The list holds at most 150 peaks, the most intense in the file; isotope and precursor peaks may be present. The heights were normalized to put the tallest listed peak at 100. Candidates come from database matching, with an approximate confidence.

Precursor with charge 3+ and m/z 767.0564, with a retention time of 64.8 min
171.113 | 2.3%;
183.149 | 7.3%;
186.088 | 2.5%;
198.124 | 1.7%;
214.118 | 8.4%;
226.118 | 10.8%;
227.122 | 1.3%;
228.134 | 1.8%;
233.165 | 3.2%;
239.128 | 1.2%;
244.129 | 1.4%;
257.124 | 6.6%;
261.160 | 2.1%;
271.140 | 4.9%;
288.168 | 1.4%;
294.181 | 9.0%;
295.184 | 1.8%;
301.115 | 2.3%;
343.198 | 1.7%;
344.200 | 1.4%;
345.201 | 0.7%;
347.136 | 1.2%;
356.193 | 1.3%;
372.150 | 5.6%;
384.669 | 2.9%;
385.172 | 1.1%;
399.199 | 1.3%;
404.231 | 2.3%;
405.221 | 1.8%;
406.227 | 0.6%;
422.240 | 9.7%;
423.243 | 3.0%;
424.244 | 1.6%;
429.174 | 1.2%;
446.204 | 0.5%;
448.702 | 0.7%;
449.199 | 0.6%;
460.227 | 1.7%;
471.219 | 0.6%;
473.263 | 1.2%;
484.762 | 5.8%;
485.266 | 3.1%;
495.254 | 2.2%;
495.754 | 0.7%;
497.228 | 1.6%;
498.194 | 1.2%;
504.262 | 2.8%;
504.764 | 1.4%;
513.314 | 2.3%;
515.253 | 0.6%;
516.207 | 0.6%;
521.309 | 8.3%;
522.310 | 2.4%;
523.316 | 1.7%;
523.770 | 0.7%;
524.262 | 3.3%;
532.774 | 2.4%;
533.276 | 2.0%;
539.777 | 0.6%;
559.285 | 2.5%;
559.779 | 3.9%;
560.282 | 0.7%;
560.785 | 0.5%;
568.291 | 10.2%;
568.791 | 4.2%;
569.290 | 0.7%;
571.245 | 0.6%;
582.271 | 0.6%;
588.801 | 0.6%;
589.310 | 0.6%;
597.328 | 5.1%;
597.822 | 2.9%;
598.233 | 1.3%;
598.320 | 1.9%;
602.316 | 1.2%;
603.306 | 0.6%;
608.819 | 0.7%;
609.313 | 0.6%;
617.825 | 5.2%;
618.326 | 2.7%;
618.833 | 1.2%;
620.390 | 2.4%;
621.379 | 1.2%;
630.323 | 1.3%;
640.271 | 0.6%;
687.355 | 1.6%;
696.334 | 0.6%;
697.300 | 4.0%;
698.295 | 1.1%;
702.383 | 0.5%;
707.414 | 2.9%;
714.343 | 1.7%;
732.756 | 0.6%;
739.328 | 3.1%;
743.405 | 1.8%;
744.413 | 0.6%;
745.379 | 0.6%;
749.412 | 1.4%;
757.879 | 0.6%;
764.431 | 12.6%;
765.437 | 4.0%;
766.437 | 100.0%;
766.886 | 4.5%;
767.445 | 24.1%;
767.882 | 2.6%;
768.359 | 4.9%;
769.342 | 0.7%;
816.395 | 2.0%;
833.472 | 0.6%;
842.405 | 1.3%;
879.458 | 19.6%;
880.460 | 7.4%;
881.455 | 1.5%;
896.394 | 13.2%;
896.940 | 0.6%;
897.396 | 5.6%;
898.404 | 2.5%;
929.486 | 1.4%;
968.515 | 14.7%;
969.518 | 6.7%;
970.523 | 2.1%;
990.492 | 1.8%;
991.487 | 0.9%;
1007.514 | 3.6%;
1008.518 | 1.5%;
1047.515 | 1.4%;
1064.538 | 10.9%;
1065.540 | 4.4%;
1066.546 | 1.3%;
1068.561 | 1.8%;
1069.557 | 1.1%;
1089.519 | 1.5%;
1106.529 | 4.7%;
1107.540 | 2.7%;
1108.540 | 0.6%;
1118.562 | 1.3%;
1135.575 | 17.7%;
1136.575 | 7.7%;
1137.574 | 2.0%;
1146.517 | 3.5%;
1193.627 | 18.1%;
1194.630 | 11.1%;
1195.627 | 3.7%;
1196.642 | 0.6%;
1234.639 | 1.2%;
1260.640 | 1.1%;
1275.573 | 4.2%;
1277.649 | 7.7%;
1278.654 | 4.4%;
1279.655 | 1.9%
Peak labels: 294.181 [y_2], 422.240 [y_3], 521.309 [y_4], 261.160 [y_4²⁺], 707.414 [y_6], 764.431 [y_7], 879.458 [y_8], 1007.514 [y_9], 504.262 [y_9²⁺], 1064.538 [y_10], 532.774 [y_10²⁺], 1135.575 [y_11], 568.291 [y_11²⁺], 1234.639 [y_12], 617.825 [y_12²⁺], 404.231 [y_3-H2O], 990.492 [y_9-NH3], 495.254 [y_9-H2O²⁺], 523.770 [y_10-H2O²⁺], 559.285 [y_11-H2O²⁺], 559.779 [y_11-NH3²⁺], 608.819 [y_12-H2O²⁺], 1047.515 [b_9-H2O], 524.262 [b_9-H2O²⁺], 609.313 [b_11-H2O²⁺], 171.113 [int. VA], 186.088 [int. GQ], 226.118 [int. GSV-H2O], 228.134 [int. IN], 244.129 [int. GSV], 257.124 [int. AGQ], 301.115 [int. GQD], 343.198 [int. GSVV], 356.193 [int. VAGQ], 372.150 [int. AGQD], 227.122 [int. GSV-H2O+i], 295.184 [y_2+i], 423.243 [y_3+i], 424.244 [y_3+2i], 495.754 [y_9-H2O²⁺+i], 504.764 [y_9²⁺+i], 522.310 [y_4+i], 523.316 [y_4+2i], 533.276 [y_10²⁺+i], 560.282 [y_11-NH3²⁺+i], 560.785 [y_11-NH3²⁺+2i], 568.791 [y_11²⁺+i], 569.290 [y_11²⁺+2i], 618.326 [y_12²⁺+i], 618.833 [y_12²⁺+2i], 765.437 [y_7+i], 880.460 [y_8+i], 991.487 [y_9-NH3+i], 1008.518 [y_9+i], 1065.540 [y_10+i], 1066.546 [y_10+2i], 1136.575 [y_11+i], 1137.574 [y_11+2i]
Best hit: TENDHINLKVAGQDGSVVQFK
Reliability: fairly high, 90%
Theoretical neutral mass: 2298.1604 Da
Mass error: -5.7 ppm
Bonds covered: 10 of 20
Source protein: Small ubiquitin-related modifier 3 (SUMO3, P55854)
Observed mass: 2298.147 Da
Stretches of unproven order: T1-K9, S16-V17, F20-K21

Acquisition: Origin (species): Homo sapiens. The sample: strain: U2OS; treatment: untreated; time: 0 h; extract: His10-SUMO-2 conjugate purification (denaturing). The digestion used trypsin. The method of fragmentation was HCD.